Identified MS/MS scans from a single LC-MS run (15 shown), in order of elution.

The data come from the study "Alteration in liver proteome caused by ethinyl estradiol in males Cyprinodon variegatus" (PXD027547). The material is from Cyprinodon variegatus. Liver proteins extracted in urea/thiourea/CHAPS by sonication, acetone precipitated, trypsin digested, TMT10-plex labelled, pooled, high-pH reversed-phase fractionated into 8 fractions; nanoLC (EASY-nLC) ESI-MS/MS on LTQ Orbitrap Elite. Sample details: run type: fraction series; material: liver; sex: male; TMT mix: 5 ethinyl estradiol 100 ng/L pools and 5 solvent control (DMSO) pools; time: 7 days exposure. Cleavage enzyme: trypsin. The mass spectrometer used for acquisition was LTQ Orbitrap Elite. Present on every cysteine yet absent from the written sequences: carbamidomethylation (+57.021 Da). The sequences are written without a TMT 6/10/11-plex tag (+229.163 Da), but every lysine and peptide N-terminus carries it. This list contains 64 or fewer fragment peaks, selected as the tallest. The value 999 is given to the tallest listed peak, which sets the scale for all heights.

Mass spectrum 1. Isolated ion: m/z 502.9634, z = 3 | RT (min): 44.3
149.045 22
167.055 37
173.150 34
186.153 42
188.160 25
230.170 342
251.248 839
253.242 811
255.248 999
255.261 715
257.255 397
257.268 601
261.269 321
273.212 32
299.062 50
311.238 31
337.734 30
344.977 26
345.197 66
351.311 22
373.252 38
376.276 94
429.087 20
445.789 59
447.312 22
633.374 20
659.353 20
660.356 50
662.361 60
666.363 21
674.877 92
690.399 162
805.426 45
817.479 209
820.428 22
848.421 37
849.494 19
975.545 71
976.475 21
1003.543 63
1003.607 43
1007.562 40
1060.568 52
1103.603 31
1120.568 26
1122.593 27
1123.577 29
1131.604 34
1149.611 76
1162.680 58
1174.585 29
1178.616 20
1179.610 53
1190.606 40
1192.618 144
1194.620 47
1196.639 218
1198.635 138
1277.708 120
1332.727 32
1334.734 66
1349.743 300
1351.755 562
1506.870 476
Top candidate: DKDGEGAK (prob. 90%)
Chemical formula: C56[13C]12H114N13[15N]3O21 | Calculated monoisotopic mass: 1505.8658 Da
Interpreted peaks: 376.28 [y1] | 447.31 [y2] | 633.37 [y4] | 690.40 [y5] | 805.43 [y6] | 1162.68 [y7] | 345.20 [b1] | 817.48 [b3] | 1003.54 [b5] | 1060.57 [b6] | 1131.60 [b7] | 975.55 [a5] | 1103.60 [a7] | 1506.87 [precursor] | 230.17 [intact tag]

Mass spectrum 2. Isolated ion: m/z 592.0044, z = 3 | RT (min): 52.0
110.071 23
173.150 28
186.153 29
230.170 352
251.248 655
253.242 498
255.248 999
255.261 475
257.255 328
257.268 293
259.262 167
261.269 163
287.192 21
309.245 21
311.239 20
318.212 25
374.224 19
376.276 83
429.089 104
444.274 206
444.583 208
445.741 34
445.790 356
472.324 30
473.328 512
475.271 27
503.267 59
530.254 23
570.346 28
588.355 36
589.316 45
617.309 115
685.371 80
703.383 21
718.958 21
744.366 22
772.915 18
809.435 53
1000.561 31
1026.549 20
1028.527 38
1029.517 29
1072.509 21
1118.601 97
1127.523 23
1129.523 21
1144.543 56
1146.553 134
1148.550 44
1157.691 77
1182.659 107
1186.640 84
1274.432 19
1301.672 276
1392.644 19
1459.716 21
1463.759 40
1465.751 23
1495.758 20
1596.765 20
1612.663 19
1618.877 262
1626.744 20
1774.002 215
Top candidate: GSENPKDDPK (prob. 99%)
Chemical formula: C68[13C]12H131N16[15N]3O25 | Calculated monoisotopic mass: 1772.9877 Da | Taxon: Cyprinodon variegatus
Interpreted peaks: 376.28 [y1] | 473.33 [y2] | 588.36 [y3] | 703.38 [y4] | 1157.69 [y6] | 287.19 [b1] | 374.22 [b2] | 503.27 [b3] | 617.31 [b4] | 1186.64 [b7] | 1301.67 [b8] | 570.35 [y3-H2O] | 685.37 [y4-H2O] | 475.27 [a3] | 589.32 [a4] | 1774.00 [precursor] | 230.17 [intact tag]

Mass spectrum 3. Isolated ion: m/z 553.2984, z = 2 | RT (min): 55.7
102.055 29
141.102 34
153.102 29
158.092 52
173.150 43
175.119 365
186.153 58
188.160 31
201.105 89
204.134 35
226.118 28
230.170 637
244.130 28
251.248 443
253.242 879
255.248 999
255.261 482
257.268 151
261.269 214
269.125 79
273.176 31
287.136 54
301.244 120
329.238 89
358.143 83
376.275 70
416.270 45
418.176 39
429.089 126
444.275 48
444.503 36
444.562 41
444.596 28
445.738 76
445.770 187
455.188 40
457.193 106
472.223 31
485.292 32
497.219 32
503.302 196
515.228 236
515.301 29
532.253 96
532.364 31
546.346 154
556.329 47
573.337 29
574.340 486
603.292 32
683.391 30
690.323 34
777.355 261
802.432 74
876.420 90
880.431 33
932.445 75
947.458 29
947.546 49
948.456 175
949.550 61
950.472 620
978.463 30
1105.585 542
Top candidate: VSSAPMER (prob. 99%)
Chemical formula: C43[13C]4H81N12[15N]O15S | Calculated monoisotopic mass: 1104.5800 Da | Taxon: Cyprinodon variegatus
Interpreted peaks: 175.12 [y1] | 532.25 [y4] | 603.29 [y5] | 690.32 [y6] | 777.36 [y7] | 329.24 [b1] | 416.27 [b2] | 503.30 [b3] | 574.34 [b4] | 802.43 [b6] | 158.09 [y1-NH3] | 287.14 [y2-NH3] | 418.18 [y3-NH3] | 515.23 [y4-NH3] | 485.29 [b3-H2O] | 556.33 [b4-H2O] | 301.24 [a1] | 546.35 [a4] | 1105.59 [precursor] | 358.14 [internal PME] | 102.06 [immonium E] | 230.17 [intact tag]

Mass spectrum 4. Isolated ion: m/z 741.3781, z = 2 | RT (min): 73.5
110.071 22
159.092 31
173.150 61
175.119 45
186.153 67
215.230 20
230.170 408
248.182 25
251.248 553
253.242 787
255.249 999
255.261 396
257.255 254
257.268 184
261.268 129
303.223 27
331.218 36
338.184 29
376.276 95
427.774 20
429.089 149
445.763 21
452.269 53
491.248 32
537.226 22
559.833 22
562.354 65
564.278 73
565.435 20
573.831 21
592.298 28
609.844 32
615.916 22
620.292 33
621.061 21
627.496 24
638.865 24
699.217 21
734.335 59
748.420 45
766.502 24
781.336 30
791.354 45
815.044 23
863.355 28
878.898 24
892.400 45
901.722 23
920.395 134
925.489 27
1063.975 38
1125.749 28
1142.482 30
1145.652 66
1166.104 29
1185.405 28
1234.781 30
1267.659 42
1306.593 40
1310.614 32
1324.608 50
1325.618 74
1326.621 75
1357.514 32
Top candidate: TCENGEWK (prob. 90%)
Chemical formula: C58[13C]8H102N14[15N]2O20S | Calculated monoisotopic mass: 1480.7386 Da | Taxon: Cyprinodon variegatus
Interpreted peaks: 376.28 [y1] | 562.35 [y2] | 748.42 [y4] | 331.22 [b1] | 491.25 [b2] | 620.29 [b3] | 734.34 [b4] | 791.35 [b5] | 920.40 [b6] | 303.22 [a1] | 592.30 [a3] | 892.40 [a6] | 159.09 [immonium W] | 230.17 [intact tag]

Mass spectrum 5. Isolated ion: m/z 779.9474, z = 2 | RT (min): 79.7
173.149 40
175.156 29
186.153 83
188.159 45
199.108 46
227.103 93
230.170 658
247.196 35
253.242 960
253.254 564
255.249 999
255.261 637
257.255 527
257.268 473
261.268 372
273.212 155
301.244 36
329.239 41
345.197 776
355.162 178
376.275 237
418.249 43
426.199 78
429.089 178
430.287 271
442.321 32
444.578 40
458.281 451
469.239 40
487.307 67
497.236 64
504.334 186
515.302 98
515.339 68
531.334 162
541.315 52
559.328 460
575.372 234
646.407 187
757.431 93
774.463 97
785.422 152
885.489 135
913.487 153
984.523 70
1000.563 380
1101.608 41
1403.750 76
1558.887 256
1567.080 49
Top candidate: DLTPEQAAQK (prob. 99%)
Chemical formula: C62[13C]8H117N15[15N]2O22 | Calculated monoisotopic mass: 1557.8768 Da | Taxon: Cyprinodon variegatus
Interpreted peaks: 376.28 [y1] | 504.33 [y2] | 575.37 [y3] | 646.41 [y4] | 774.46 [y5] | 1000.56 [y7] | 1101.61 [y8] | 345.20 [b1] | 458.28 [b2] | 559.33 [b3] | 785.42 [b5] | 913.49 [b6] | 984.52 [b7] | 487.31 [y2-NH3] | 541.32 [b3-H2O] | 430.29 [a2] | 531.33 [a3] | 757.43 [a5] | 885.49 [a6] | 1558.89 [precursor] | 355.16 [internal PEQ] | 426.20 [internal PEQA] | 497.24 [internal PEQAA] | 230.17 [intact tag]

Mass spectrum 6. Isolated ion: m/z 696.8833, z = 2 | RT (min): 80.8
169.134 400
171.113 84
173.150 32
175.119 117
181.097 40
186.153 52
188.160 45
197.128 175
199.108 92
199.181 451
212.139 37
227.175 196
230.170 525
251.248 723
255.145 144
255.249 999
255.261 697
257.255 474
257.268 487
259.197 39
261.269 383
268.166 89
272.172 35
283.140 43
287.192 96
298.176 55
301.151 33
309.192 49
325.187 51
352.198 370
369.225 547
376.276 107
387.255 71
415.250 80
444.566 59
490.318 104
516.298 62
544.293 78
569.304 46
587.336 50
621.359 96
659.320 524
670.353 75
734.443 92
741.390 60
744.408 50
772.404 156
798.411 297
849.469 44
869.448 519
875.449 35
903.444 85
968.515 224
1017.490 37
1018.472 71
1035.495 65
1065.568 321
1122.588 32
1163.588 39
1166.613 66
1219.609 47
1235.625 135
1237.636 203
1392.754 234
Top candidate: GQEDLMNK (prob. 90%)
Chemical formula: C53[13C]8H103N13[15N]2O19S | Calculated monoisotopic mass: 1391.7484 Da | Taxon: Cyprinodon variegatus
Interpreted peaks: 376.28 [y1] | 490.32 [y2] | 621.36 [y3] | 734.44 [y4] | 849.47 [y5] | 287.19 [b1] | 415.25 [b2] | 544.29 [b3] | 659.32 [b4] | 772.40 [b5] | 903.44 [b6] | 1017.49 [b7] | 259.20 [a1] | 387.26 [a2] | 516.30 [a3] | 744.41 [a5] | 875.45 [a6] | 1392.75 [precursor] | 230.17 [intact tag]

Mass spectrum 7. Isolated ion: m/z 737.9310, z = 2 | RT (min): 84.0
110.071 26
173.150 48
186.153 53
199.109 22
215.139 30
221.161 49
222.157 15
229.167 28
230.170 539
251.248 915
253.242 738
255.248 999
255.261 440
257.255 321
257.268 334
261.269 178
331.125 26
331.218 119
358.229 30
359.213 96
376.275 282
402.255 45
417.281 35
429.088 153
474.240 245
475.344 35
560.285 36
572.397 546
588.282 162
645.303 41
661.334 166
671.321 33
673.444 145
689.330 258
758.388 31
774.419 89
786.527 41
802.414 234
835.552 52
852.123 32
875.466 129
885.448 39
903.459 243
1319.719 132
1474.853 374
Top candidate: EDNTLTPVK (prob. 99%)
Chemical formula: C59[13C]8H113N13[15N]2O21 | Calculated monoisotopic mass: 1473.8445 Da | Taxon: Cyprinodon variegatus
Interpreted peaks: 376.28 [y1] | 475.34 [y2] | 572.40 [y3] | 673.44 [y4] | 786.53 [y5] | 359.21 [b1] | 474.24 [b2] | 588.28 [b3] | 689.33 [b4] | 802.41 [b5] | 903.46 [b6] | 671.32 [b4-H2O] | 885.45 [b6-H2O] | 331.22 [a1] | 560.29 [a3] | 661.33 [a4] | 774.42 [a5] | 875.47 [a6] | 1474.85 [precursor] | 331.13 [internal DNT] | 230.17 [intact tag]

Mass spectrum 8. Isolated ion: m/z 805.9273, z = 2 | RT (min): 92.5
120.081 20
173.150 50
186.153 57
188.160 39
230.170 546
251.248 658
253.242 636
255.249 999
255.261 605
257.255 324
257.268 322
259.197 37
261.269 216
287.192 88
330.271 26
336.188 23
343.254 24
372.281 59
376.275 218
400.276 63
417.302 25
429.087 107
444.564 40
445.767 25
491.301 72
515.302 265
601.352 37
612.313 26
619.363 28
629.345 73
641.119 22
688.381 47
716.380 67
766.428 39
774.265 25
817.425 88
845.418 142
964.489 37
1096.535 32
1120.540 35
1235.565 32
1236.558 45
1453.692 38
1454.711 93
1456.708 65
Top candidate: GLDNSEFQDK (prob. 99%)
Chemical formula: C64[13C]8H113N15[15N]2O24 | Calculated monoisotopic mass: 1609.8353 Da | Taxon: Cyprinodon variegatus
Interpreted peaks: 376.28 [y1] | 491.30 [y2] | 619.36 [y3] | 766.43 [y4] | 1096.54 [y7] | 287.19 [b1] | 400.28 [b2] | 515.30 [b3] | 629.35 [b4] | 716.38 [b5] | 845.42 [b6] | 1120.54 [b8] | 1235.57 [b9] | 601.35 [y3-H2O] | 964.49 [y6-H2O] | 612.31 [b4-NH3] | 259.20 [a1] | 372.28 [a2] | 688.38 [a5] | 817.43 [a6] | 120.08 [immonium F] | 230.17 [intact tag] | 1236.56 [b9 isotope]

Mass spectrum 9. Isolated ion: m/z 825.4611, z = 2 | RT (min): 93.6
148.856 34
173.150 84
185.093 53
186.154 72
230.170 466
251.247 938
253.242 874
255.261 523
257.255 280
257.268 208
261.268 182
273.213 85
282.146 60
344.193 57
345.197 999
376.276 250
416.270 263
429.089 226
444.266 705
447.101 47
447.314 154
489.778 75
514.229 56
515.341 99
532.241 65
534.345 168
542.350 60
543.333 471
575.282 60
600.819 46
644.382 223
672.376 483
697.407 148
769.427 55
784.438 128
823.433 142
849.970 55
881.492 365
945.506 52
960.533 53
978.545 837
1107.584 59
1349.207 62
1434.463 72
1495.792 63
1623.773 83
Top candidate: DVVEPPSYSAK (prob. 99%)
Chemical formula: C69[13C]8H122N14[15N]2O23 | Calculated monoisotopic mass: 1648.9078 Da | Taxon: Cyprinodon variegatus
Interpreted peaks: 376.28 [y1] | 447.31 [y2] | 534.35 [y3] | 697.41 [y4] | 784.44 [y5] | 881.49 [y6] | 978.55 [y7] | 489.78 [y7++] | 1107.58 [y8] | 345.20 [b1] | 444.27 [b2] | 543.33 [b3] | 672.38 [b4] | 769.43 [b5] | 960.53 [y7-H2O] | 416.27 [a2] | 515.34 [a3] | 644.38 [a4] | 185.09 [internal PS] | 282.15 [internal PPS] | 532.24 [internal PPSYS] | 230.17 [intact tag]

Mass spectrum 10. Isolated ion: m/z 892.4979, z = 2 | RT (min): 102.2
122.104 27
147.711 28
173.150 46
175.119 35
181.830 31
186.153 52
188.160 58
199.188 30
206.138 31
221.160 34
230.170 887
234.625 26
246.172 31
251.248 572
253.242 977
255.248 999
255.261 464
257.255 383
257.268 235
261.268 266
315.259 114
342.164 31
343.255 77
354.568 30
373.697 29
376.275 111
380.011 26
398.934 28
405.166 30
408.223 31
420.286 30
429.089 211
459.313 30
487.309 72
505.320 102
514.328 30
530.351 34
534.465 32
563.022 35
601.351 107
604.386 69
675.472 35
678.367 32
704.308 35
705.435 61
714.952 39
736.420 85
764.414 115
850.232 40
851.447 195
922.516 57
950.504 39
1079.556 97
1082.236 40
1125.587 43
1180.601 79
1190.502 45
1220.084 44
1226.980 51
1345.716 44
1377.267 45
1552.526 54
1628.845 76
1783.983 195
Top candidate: IGSNYSVETVEK (prob. 99%)
Chemical formula: C73[13C]8H132N16[15N]2O26 | Calculated monoisotopic mass: 1782.9769 Da | Taxon: Cyprinodon variegatus
Interpreted peaks: 376.28 [y1] | 505.32 [y2] | 604.39 [y3] | 705.44 [y4] | 343.26 [b1] | 487.31 [b3] | 601.35 [b4] | 764.41 [b5] | 851.45 [b6] | 950.50 [b7] | 1079.56 [b8] | 1180.60 [b9] | 315.26 [a1] | 459.31 [a3] | 736.42 [a5] | 922.52 [a7] | 1783.98 [precursor] | 230.17 [intact tag]

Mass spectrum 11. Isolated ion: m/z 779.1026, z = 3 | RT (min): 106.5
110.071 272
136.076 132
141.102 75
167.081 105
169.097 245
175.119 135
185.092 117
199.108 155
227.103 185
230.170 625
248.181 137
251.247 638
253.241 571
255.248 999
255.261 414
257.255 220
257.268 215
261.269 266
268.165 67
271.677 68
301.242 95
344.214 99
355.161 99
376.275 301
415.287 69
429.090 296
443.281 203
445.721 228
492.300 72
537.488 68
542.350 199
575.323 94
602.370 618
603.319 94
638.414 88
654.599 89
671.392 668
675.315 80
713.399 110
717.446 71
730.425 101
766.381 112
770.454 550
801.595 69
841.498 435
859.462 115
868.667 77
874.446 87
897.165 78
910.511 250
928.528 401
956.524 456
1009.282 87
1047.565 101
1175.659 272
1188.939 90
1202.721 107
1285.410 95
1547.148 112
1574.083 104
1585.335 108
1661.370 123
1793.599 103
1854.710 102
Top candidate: NVVEVASPSPAVPEQPEK (prob. 99%)
Chemical formula: C98[13C]8H173N23[15N]2O33 | Calculated monoisotopic mass: 2334.2837 Da
Interpreted peaks: 376.28 [y1] | 602.37 [y3] | 730.43 [y4] | 956.52 [y6] | 344.21 [b1] | 443.28 [b2] | 542.35 [b3] | 671.39 [b4] | 770.45 [b5] | 841.50 [b6] | 928.53 [b7] | 713.40 [y4-NH3] | 910.51 [b7-H2O] | 415.29 [a2] | 268.17 [internal PAV] | 355.16 [internal PEQ] | 230.17 [intact tag]

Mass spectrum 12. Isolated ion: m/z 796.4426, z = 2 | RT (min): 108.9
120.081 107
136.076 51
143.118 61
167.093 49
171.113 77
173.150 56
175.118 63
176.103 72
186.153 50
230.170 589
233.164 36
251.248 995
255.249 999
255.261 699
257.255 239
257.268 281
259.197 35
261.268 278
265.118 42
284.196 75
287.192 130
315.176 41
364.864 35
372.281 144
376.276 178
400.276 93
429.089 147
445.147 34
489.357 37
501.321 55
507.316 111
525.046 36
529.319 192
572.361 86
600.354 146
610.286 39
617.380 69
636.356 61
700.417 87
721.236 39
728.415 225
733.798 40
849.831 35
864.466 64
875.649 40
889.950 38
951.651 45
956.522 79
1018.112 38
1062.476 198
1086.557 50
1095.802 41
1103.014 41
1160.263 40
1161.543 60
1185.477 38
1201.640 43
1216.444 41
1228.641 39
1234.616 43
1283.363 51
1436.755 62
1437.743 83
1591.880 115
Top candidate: GLEAQVEEMK (prob. 99%)
Chemical formula: C63[13C]8H120N14[15N]2O22S | Calculated monoisotopic mass: 1590.8693 Da | Taxon: Cyprinodon variegatus
Interpreted peaks: 376.28 [y1] | 507.32 [y2] | 636.36 [y3] | 864.47 [y5] | 287.19 [b1] | 400.28 [b2] | 529.32 [b3] | 600.35 [b4] | 728.42 [b5] | 956.52 [b7] | 259.20 [a1] | 372.28 [a2] | 501.32 [a3] | 572.36 [a4] | 700.42 [a5] | 1591.88 [precursor] | 230.17 [intact tag]

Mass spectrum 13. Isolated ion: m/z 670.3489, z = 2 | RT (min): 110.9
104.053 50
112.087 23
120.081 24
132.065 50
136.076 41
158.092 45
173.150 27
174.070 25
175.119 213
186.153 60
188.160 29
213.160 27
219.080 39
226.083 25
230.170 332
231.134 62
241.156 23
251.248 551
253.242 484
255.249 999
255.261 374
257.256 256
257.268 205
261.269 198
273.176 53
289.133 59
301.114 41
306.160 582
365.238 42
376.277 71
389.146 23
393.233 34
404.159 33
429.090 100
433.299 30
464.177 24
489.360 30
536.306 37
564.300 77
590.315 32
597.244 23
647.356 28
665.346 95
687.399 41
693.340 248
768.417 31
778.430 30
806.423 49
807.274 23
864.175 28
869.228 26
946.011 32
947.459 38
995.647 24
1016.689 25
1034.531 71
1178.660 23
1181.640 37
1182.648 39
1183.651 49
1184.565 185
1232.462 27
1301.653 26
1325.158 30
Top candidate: YGNEILDMR (prob. 99%)
Chemical formula: C55[13C]4H95N14[15N]O18S | Calculated monoisotopic mass: 1338.6805 Da | Taxon: Cyprinodon variegatus
Interpreted peaks: 175.12 [y1] | 306.16 [y2] | 647.36 [y5] | 947.46 [y8] | 393.23 [b1] | 564.30 [b3] | 693.34 [b4] | 806.42 [b5] | 1034.53 [b7] | 158.09 [y1-NH3] | 289.13 [y2-NH3] | 404.16 [y3-NH3] | 365.24 [a1] | 536.31 [a3] | 665.35 [a4] | 778.43 [a5] | 301.11 [internal GNE] | 104.05 [immonium M] | 112.09 [immonium R-NH3] | 136.08 [immonium Y] | 230.17 [intact tag]

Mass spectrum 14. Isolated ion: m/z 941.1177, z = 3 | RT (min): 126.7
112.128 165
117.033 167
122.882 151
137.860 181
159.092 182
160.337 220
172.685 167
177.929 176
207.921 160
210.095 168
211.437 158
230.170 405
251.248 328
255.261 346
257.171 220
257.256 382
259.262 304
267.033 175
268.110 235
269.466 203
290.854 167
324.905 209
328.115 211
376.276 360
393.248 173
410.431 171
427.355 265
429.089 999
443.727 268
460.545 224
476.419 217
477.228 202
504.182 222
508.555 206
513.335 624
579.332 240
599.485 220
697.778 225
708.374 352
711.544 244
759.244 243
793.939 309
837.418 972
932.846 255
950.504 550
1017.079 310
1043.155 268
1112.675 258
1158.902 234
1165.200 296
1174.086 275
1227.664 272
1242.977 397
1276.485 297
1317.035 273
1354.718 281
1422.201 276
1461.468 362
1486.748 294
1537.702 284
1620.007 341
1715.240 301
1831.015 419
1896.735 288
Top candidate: YSVEEIPDDEQECGEWLHK (prob. 90%)
Chemical formula: C118[13C]8H187N27[15N]2O42S | Calculated monoisotopic mass: 2820.3318 Da | Taxon: Cyprinodon variegatus
Interpreted peaks: 376.28 [y1] | 513.34 [y2] | 257.17 [y2++] | 579.33 [b3] | 708.37 [b4] | 837.42 [b5] | 950.50 [b6] | 159.09 [immonium W] | 230.17 [intact tag]

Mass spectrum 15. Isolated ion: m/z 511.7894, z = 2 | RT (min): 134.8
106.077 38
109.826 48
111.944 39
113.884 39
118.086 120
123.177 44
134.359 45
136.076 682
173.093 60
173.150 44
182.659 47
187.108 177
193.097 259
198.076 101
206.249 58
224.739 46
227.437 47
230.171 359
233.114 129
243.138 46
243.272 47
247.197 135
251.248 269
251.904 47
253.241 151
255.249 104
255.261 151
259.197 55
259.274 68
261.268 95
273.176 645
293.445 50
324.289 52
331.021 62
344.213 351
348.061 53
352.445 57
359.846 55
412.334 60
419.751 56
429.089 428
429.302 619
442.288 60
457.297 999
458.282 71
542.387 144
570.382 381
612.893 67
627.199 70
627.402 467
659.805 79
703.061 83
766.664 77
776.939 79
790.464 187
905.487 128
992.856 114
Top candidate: GGLIGYDV (prob. 99%)
Chemical formula: C44[13C]4H76N9[15N]O14 | Calculated monoisotopic mass: 1021.5647 Da | Taxon: Cyprinodon variegatus
Interpreted peaks: 118.09 [y1] | 233.11 [y2] | 344.21 [b2] | 457.30 [b3] | 570.38 [b4] | 627.40 [b5] | 790.46 [b6] | 905.49 [b7] | 259.20 [a1] | 429.30 [a3] | 542.39 [a4] | 136.08 [immonium Y] | 230.17 [intact tag]